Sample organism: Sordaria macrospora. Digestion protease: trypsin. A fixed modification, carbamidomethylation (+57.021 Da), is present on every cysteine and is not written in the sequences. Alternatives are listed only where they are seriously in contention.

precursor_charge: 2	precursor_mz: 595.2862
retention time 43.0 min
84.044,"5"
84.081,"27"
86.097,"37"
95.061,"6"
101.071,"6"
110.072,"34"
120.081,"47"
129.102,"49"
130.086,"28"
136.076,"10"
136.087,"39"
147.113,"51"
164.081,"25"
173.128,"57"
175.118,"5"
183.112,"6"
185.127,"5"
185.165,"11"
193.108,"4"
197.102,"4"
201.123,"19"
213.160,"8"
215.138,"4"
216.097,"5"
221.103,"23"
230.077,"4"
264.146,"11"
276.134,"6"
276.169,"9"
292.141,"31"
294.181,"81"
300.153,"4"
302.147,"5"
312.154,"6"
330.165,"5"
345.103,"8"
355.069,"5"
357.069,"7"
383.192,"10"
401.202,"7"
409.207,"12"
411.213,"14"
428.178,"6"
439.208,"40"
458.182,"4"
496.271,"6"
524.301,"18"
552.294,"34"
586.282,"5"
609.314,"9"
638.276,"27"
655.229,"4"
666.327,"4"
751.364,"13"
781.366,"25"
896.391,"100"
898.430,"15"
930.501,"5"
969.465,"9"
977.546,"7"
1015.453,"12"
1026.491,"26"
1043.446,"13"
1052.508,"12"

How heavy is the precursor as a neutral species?
1188.558 Da, where the mass equals 2 times (m/z − 1.00728).

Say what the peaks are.
ion	m/z
y(1) +K	147.113
y(2) +F	294.181
y(3) +D	409.207
y(6) +GGD	638.276
y(7) +I	751.364
y(8) +F	898.430
y(9) +A	969.465
y(10) +G	1026.491
b(1) +[+26.0157]-H	164.081
b(2) +G	221.103
b(3) +A	292.141
b(4) +F	439.208
b(5) +I	552.294
b(6) +G	609.314
b(8) +GD	781.366
b(9) +D	896.391
y(1)-H2O	129.102
y(1)-NH3	130.086
y(2)-H2O	276.169
a(1)	136.087
a(2)	193.108
a(3)	264.146
a(4)	411.213
a(5)	524.301
precursor-H2O^2+	586.282
internal GGD	230.077
internal GAF	276.134
internal GGDD	345.103
imm K-NH3	84.081
imm L/I	86.097
imm H	110.072
imm F	120.081

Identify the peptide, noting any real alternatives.
[+26.0157]-HGAFIGGDDFK
Confidence in the match: fairly high

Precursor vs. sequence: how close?
A theoretical m/z of 595.2855 puts the error at +1.2 ppm.

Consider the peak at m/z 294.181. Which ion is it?
m/z 294.181 is y(2): the last 2 residues (FK), charge 1+.

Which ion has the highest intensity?
What appears at m/z 896.391 is b(9), namely the first 9 residues (HGAFIGGDD), charge 1+.

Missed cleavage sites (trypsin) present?
Zero missed sites.